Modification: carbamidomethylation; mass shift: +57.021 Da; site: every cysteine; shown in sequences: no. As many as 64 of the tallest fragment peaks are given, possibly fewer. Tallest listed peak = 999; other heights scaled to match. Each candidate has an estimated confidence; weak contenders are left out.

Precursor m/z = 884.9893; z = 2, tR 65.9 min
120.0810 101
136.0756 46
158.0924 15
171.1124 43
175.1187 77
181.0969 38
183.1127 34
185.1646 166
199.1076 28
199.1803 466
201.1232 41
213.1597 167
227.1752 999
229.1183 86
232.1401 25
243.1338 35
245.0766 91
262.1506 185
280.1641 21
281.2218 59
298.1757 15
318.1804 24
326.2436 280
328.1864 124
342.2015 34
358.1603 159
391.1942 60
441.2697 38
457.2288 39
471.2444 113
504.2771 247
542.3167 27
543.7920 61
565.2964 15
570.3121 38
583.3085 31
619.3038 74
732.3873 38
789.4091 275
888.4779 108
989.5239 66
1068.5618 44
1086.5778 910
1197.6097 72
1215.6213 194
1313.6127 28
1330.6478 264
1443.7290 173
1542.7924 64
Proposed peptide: LLVLDEPTVGLDIESR, probability 99%
PTMs: none; Molecular formula: C78H133N19O27; Calculated mass: 1767.9618 Da; Precursor mass error: +1.3 ppm; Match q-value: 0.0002; Protein match: ATPase (Synpcc7942_2148, Q31L91); Species: Synechococcus elongatus; Residues the ladder does not order: none
Fragment ions: 227.1752 [b2]; 1086.5778 [y10]; 199.1803 [a2]; 326.2436 [b3]; 789.4091 [y7]; 1330.6478 [y12]; 504.2771 [y4]; 1215.6213 [y11]; 262.1506 [y2]; 1443.7290 [y13]; 213.1597 [int(LV)]; 185.1646 [int(LV-28)]; 358.1603 [int(LDE)]; 328.1864 [int(VLD)]; 471.2444 [int(LDIE)]; 888.4779 [y8]; 245.0766 [int(DE)]; 229.1183 [int(LD)]; 175.1187 [y1]; 619.3038 [y5]; 1197.6097 [y11-18]; 989.5239 [y9]; 1542.7924 [y14]; 543.7920 [y10(2+)]; 391.1942 [y3]; 1068.5618 [y10-18]; 171.1124 [int(GL)]; 201.1232 [int(TV)]; 457.2288 [int(VLDE)]; 732.3873 [y6]; 181.0969 [int(PT-18)]; 441.2697 [int(LVLD)]; 243.1338 [int(IE)]; 342.2015 [int(LDI)]; 183.1127 [int(TV-18)]; 583.3085 [int(PTVGLD)]; 199.1076 [int(PT)]; 1313.6127 [y12-17]; 280.1641 [int(PTV-18)]; 158.0924 [y1-17]; 298.1757 [int(PTV)]

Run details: Sample: Synechococcus elongatus PCC 7942 = FACHB-805. Conditions of this sample: strain: PCC 7942; material: isolated thylakoid membranes; genotype: wild type; medium: BG11; treatment: growth light (40 µmol photons m-2 s-1); time: 14 days. enzyme=trypsin. The mass spectrometer used for acquisition was Q Exactive.